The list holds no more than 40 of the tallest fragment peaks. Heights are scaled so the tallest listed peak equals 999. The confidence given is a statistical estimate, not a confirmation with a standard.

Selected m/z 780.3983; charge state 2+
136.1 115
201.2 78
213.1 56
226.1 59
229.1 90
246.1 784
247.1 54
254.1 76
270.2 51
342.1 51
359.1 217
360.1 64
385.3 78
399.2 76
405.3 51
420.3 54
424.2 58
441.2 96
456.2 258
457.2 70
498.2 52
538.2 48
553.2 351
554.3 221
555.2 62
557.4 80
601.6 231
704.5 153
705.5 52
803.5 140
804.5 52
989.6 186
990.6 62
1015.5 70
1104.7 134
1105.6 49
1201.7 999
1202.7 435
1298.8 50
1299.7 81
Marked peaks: 385.3 (y3); 557.4 (y5); 704.5 (y6); 803.5 (y7); 989.6 (y9); 1104.7 (y10); 1201.7 (y11); 601.6 (y11²⁺); 246.1 (b2); 359.1 (b3); 270.2 (y2-H2O); 229.1 (b2-NH3); 342.1 (b3-NH3); 553.2 (b5-H2O); 456.2 (b4 or y4); 360.1 (b3+i); 705.5 (y6+i); 804.5 (y7+i); 990.6 (y9+i); 1105.6 (y10+i); 1202.7 (y11+i)
Putative peptide: MNIPDGEVFTAPIR
Reliability: 99%
Modifications: none
Formula: C69H110N18O21S
Error: +0.4 ppm
Cleavages seen: 8 of 13
Species: Ruminiclostridium cellulolyticum
Precursor neutral mass: 1558.782 Da
Order taken from the database: M1-N2, G6-E7, T10-A11, P12-R14

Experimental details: Conditions of this sample: organism: Ruminiclostridium cellulolyticum + Desulfovibrio vulgaris + Methanospirillum hungatei + Methanosaeta concilii; strain: H10 + Hildenborough + JF-1 + GP6; material: cells (quad-culture cell pellet); medium: modified VM medium with 10 g/L cellulose. Peptides were produced with trypsin as the protease. Fragmentation: HCD; instrument: LTQ Orbitrap Elite. Fragment m/z values are accurate only to about 0.5.